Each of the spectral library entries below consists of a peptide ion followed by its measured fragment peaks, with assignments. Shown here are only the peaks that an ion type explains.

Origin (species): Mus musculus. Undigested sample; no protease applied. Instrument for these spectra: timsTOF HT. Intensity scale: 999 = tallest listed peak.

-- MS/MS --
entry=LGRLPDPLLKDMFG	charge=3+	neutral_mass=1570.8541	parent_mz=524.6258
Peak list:
'317.688': 64 <b6-18^2> | '326.694': 249 <b6^2> | '375.220': 71 <b7^2>
'440.300': 153 <b4> | '460.746': 68 <y8^2> | '488.254': 160 <internal LKDM>
'567.354': 147 <internal PLLKD> | '597.264': 119 <y5> | '600.860': 126 <b11-18^2>
'609.864': 370 <b11^2> | '634.366': 216 <b6-18> | '652.377': 999 <b6>
'675.387': 296 <b12^2> | '710.350': 514 <y6> | '749.428': 387 <b7>
'862.514': 181 <b8> | '920.482': 73 <y8>
How sure: 99%

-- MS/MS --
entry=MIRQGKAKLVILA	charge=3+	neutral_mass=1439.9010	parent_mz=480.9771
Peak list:
'245.134': 67 <b2> | '455.278': 75 <internal IRQG> | '504.813': 220 <b9-18^2>
'513.823': 246 <b9^2> | '563.348': 552 <b10^2> | '619.891': 999 <b11^2>
'656.461': 77 <y6> | '676.434': 69 <b12^2> | '714.404': 75 <b6>
'768.413': 67 <b7-17> | '785.454': 182 <b7> | '913.557': 89 <b8>
'1026.633': 60 <b9>
How sure: 99%

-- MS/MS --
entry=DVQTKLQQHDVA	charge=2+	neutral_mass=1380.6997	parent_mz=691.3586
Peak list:
'343.163': 130 <b3> | '444.206': 121 <b4> | '457.276': 88 <internal VQTK>
'539.785': 209 <b9^2> | '569.275': 204 <y5> | '572.307': 76 <b5>
'584.305': 82 <y10^2> | '597.299': 645 <b10^2> | '638.320': 117 <b11-17^2>
'646.832': 999 <b11^2> | '682.849': 143 <prec-17^2> | '697.324': 181 <y6>
'810.417': 169 <y7> | '941.498': 87 <b8> | '1078.569': 117 <b9>
How sure: 99%

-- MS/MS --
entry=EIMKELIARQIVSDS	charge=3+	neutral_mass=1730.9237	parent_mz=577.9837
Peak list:
'243.133': 132 <b2> | '308.112': 106 <y3> | '571.979': 539 <prec-18^3>
'572.307': 113 <prec-17^3> | '572.644': 206 <prec-17^3 iso1> | '598.339': 123 <b10-17^2>
'606.842': 545 <b10^2> | '613.299': 188 <b5-18> | '631.309': 300 <b5>
'654.378': 196 <b11-18^2> | '663.390': 402 <b11^2> | '712.917': 730 <b12^2>
'744.399': 162 <b6> | '747.431': 350 <b13-18^2> | '756.436': 391 <b13^2>
'756.932': 699 <b13^2 iso1> | '804.950': 108 <b14-18^2> | '813.950': 580 <b14^2>
'814.451': 999 <b14^2 iso1> | '1083.631': 123 <y10-18>
How sure: 99%

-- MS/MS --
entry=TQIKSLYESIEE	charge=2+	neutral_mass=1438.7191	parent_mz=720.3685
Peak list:
'259.094': 999 <y2-18> | '277.103': 560 <y2> | '330.166': 235 <internal ESI>
'343.199': 137 <b3> | '417.739': 119 <b7^2> | '482.264': 148 <b8^2>
'492.279': 118 <internal KSLY> | '516.771': 643 <b9-18^2> | '525.777': 310 <b9^2>
'573.317': 481 <b10-18^2> | '606.263': 314 <y5> | '653.405': 149 <b6-18>
'671.408': 483 <b6> | '711.855': 107 <prec-17^2> | '834.472': 589 <b7>
'963.522': 109 <b8> | '964.528': 115 <b8 iso1> | '1032.533': 583 <b9-18>
'1050.559': 307 <b9> | '1145.614': 295 <b10-18> | '1146.593': 108 <b10-17>
'1163.624': 415 <b10> | '1210.638': 110 <y10>
How sure: 99%